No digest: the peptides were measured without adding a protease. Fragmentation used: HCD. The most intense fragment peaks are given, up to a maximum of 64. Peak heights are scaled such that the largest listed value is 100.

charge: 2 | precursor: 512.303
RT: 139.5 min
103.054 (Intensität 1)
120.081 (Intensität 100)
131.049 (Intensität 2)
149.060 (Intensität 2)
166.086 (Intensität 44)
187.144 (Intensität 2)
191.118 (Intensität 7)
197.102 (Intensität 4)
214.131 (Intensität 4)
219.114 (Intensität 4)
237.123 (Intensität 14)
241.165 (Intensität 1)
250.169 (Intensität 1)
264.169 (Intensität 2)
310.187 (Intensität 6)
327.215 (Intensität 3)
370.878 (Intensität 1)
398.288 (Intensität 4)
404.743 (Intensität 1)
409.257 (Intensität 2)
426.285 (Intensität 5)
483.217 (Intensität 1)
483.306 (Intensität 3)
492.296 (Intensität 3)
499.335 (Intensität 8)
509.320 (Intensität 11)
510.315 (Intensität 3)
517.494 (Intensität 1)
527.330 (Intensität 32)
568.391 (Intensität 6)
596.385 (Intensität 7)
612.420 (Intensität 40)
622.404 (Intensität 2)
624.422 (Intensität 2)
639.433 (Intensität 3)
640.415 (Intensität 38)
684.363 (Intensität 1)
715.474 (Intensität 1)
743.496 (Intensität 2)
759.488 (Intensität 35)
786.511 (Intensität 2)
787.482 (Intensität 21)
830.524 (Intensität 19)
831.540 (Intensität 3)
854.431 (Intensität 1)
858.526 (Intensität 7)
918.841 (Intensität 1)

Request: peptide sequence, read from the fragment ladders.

The neutral mass is 1022.591 Da for the 2+ precursor at m/z 512.303.

For the b series, read from the N-terminus and start from a proton (1.007):
b2 214.131: +213.124 = possibly G + R, or N + V
b3 327.215: +113.084 = L/I
b4 426.285: +99.070 = V
b5 527.330: +101.045 = T
b6 640.415: +113.085 = L/I
b7 787.482: +147.067 = F
b8 858.526: +71.044 = A
From the last b ion to the whole peptide (MH+ - H2O): 147.06 = F

Together the steps give [213.124]LVTLFAF, with each open stretch written as its mass. L stands for leucine or isoleucine, which have the same mass.

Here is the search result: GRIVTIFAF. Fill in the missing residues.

Gap 213.124 -> GR (213.123)
The peptide's calculated mass is 1022.591 Da.

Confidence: 0.99
Peak annotations:
120.08: Imm-F
166.09: y(1)
612.42: a(6)
640.42: b(6)
759.49: a(7)
527.33: b(5)
787.48: b(7)
830.52: a(8)
237.12: y(2)
509.32: b(5)-18
499.34: a(5)
858.53: b(8)
310.19: b(3)-17
426.29: b(4)
214.13: b(2)
197.10: b(2)-17
398.29: a(4)
219.11: y(2)-18
327.22: b(3)
622.40: b(6)-18
264.17: b(5)(2+)
409.26: b(4)-17